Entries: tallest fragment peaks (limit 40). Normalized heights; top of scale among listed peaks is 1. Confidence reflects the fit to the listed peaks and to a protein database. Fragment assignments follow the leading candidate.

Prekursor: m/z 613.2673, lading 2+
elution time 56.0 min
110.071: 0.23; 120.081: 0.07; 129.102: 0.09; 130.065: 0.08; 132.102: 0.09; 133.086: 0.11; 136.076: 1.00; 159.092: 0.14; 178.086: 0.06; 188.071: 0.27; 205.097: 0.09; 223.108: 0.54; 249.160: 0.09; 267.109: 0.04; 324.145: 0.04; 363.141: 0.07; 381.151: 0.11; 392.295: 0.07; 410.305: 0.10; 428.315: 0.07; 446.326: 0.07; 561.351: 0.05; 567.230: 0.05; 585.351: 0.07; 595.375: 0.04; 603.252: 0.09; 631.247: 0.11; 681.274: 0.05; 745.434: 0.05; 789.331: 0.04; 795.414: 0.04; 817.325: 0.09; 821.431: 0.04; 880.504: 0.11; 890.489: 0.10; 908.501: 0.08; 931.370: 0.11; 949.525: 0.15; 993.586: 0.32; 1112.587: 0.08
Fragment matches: 132.102 (y1 +L); 631.247 (b5); 817.325 (b6 +W); 931.370 (b7 +N); 223.108 (a2); 603.252 (a5); 789.331 (a6); 267.109 (internal-EH); 324.145 (internal-HW); 363.141 (internal-NEH-H2O); 381.151 (internal-NEH); 567.230 (internal-NEHW); 110.071 (imm. H); 136.076 (imm. Y); 159.092 (imm. W)
Matches: {"SYNEHWNYL": 0.99}
Modifications: none
Calculated mass: 1224.5200 Da
Precursor mass error: +0.0 ppm
Bonds covered: 4 of 8
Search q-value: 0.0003
Species: Homo sapiens
Neutral mass: 1224.520 Da
Order not shown by the fragments: S1-H5
Another precursor seems to contribute: LYKRYPSLW, charge 2, m/z 613.34; its peaks: 205.097 (y1); 561.351 (b4); 821.431 (y6); 908.501 (b7); 949.525 (y7); 1112.587 (y8)

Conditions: The sample was taken from Homo sapiens. Sample conditions: material: lung tumor tissue; clinical group: non-small cell lung carcinoma; extract: MHC class I immunoprecipitation (W6/32), eluted peptides. Which protease was used? None; the peptides were measured undigested. The mass spectrometer used for acquisition was orbitrap.